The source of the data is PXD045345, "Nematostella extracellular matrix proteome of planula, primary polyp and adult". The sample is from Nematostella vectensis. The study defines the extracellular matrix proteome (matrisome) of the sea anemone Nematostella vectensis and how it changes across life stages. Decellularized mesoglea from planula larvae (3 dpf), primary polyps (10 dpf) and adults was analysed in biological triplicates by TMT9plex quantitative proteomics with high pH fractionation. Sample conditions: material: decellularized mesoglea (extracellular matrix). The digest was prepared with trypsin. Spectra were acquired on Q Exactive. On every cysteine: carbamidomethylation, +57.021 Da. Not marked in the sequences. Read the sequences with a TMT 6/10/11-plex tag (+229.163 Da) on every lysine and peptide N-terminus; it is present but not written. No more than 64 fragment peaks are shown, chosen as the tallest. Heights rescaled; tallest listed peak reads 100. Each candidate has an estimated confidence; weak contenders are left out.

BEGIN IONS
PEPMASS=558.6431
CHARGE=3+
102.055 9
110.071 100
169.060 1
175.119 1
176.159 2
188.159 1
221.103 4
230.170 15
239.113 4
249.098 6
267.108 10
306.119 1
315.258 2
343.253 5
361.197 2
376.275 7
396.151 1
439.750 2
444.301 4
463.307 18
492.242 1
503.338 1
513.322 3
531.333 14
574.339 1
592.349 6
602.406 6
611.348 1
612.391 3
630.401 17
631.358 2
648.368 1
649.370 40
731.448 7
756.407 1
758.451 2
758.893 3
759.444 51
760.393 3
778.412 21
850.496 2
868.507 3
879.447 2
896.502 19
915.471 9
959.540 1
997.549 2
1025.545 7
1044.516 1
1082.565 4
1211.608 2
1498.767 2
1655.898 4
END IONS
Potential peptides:
1. LTSVEHEGESK: 0.99
PTMs: only the fixed ones; Elemental formula: C66[13C]8H122N16[15N]2O25; Error: +2.2 ppm; Explained intensity: 92%; Bond coverage: 10 of 10; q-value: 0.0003; Source protein: Signal recognition particle 14 kDa protein (NEMVEDRAFT_v1g245003, A7SFX5); Position in protein: 50-60; Measured neutral mass: 1672.907 Da; Order not shown by the fragments: none
Matched peaks:
- 110.071: imm H
- 759.444: b5
- 649.370: y4
- 778.412: y5
- 896.502: b6
- 463.307: y2
- 630.401: b4
- 230.170: cleaved tag
- 531.333: b3
- 267.108: internal-EH
- 915.471: y6
- 102.055: imm E
- 731.448: a5
- 376.275: y1
- 1025.545: b7
- 602.406: a4
- 249.098: internal-EH-H2O
- 592.349: y3
- 343.253: b1
- 1082.565: b8
- 239.113: internal-EH-CO
- 444.301: b2
- 612.391: b4-H2O
- 868.507: a6
- 513.322: b3-H2O
- 1211.608: b9
- 997.549: a7
- 315.258: a1
- 439.750: b6-H2O 2+
- 631.358: y4-H2O
- 503.338: a3
- 574.339: y3-H2O
- 396.151: internal-EHE
- 1044.516: y7